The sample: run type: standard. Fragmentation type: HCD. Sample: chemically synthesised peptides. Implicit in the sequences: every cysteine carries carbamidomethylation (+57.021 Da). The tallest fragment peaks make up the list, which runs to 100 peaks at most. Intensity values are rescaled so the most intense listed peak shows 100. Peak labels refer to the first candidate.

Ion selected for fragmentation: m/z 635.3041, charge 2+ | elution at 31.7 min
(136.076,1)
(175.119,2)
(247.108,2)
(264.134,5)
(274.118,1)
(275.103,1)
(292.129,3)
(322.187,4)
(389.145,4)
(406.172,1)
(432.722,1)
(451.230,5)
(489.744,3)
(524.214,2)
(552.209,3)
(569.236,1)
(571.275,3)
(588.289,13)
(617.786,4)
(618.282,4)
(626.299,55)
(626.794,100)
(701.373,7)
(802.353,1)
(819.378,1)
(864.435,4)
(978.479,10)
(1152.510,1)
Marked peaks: y1 +R = 175.119, y2 +F = 322.187, y3 +E = 451.230, y4 +H = 588.289, y5 +L = 701.373, y6 +Y = 864.435, y6 2+ = 432.722, y7 +N = 978.479, y7 2+ = 489.744, y8 2+ +Y = 571.275, b2 +QY = 292.129, b3 +N = 406.172, b4 +Y = 569.236, b6 +LH = 819.378, b2-H2O = 274.118, b2-NH3 = 275.103, b3-NH3 = 389.145, b4-NH3 = 552.209, b6-NH3 = 802.353, a2 = 264.134, prec-H2O 2+ = 626.299, prec-NH3 2+ = 626.794, imm(Y) = 136.076
Top candidate: QYNYLHEFR
Probability correct: 99%
Competing matches: none
Molecular formula: C59H80N16O16
Precursor mass error: -0.1 ppm
Matched intensity: 94%
Bond coverage: 8 of 8
Neutral mass: 1268.594 Da
Order taken from the database: none